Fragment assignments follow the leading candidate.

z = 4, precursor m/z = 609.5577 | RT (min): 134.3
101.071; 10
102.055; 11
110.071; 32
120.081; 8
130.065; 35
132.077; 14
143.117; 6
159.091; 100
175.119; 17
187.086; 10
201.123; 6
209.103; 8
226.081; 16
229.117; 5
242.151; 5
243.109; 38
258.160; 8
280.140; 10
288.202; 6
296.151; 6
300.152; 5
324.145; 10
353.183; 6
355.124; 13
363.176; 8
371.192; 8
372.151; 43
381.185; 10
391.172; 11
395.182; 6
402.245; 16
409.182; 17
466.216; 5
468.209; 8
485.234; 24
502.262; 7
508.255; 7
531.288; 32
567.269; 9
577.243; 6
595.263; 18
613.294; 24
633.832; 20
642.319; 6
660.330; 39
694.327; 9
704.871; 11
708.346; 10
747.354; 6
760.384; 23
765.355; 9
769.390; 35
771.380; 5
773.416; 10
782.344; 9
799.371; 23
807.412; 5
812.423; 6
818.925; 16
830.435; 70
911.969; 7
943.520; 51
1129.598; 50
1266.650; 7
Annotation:
175.119 y1 +R
288.202 y2 +L
402.245 y3 +N
531.288 y4 +E
660.330 y5 +E
773.416 y6 +L
830.435 y7 +G
943.520 y8 +I
1129.598 y9 +W
1266.650 y10 +H
633.832 y10^2
704.871 y12^2 +AA
769.390 y13^2 +E
818.925 y14^2 +V
911.969 y15^2 +W
243.109 b2 +NQ
372.151 b3 +E
485.234 b4 +L
613.294 b5 +Q
799.371 b6 +W
642.319 y5-H2O
812.423 y7-H2O
760.384 y13-H2O^2
226.081 b2-NH3
355.124 b3-NH3
468.209 b4-NH3
782.344 b6-NH3
771.380 a6
201.123 int. VE-CO
209.103 int. AH
229.117 int. VE
242.151 int. LQ
280.140 int. AAH
296.151 int. HW-CO
324.145 int. HW
353.183 int. QEL-H2O
371.192 int. QEL
395.182 int. AHW
409.182 int. EAAH
466.216 int. AAHW
101.071 immonium Q
102.055 immonium E
110.071 immonium H
159.091 immonium W
Candidate: NQELQWVEAAHWIGLEENLR
How sure: firm, 99%
Close rivals: nothing close
Formula: C109H163N31O33 | Calculated mass: 2434.2030 Da | Share of listed intensity explained: 81% | Bonds covered: 17 of 19 | Protein's organism: Mus musculus | Neutral mass: 2434.202 Da

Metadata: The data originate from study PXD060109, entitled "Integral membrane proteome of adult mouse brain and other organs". Sample organism: Mus musculus. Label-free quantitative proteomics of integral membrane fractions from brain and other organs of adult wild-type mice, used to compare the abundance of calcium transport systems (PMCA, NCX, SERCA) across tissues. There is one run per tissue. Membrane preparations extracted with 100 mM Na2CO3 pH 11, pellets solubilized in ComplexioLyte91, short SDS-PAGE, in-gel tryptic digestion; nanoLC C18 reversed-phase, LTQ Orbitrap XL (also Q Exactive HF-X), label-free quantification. Sample details: genotype: wild type; material: lung; extract: integral membrane fraction (carbonate-extracted); time: adult. Digestion was done with trypsin.